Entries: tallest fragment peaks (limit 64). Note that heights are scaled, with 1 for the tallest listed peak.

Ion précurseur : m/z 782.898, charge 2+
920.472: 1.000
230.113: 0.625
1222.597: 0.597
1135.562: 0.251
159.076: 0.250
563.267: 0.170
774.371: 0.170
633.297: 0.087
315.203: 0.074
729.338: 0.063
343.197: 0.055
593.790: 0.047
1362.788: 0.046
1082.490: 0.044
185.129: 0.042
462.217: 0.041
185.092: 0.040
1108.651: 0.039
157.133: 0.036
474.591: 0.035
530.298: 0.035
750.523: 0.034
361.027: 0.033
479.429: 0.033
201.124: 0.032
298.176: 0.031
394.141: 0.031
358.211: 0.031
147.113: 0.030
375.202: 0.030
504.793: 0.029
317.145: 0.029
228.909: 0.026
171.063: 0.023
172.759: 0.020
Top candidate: SAALSSQPLFTAEDK 0.99
Mods: none
Calculated mass: 1563.7781 Da
Explained intensity: 79%
Cleavages seen: 8 of 14
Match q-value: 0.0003
Taxon: Mus musculus
Cleavage: one end was not made by the enzyme
Assignments:
y8 920.472
b3 230.113
y11 1222.597
y10 1135.562
b2 159.076
y5 563.267
a4 315.203
b4 343.197
internal AL 185.129
y4 462.217
internal AL-CO 157.133
internal PLFTA 530.298
internal LS 201.124
internal PLF 358.211
y1 147.113

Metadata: Taxon: Mus musculus. Recorded for this sample: material: RNA pull-down eluate from differentiated neuronal cell lysate; extract: desthiobiotinylated RNA affinity purification. The digesting enzyme was trypsin. The experiment used Q Exactive HF as its mass spectrometer. Peaks come from MaxQuant's processed lists, in which most multiply charged fragments are given as 1+.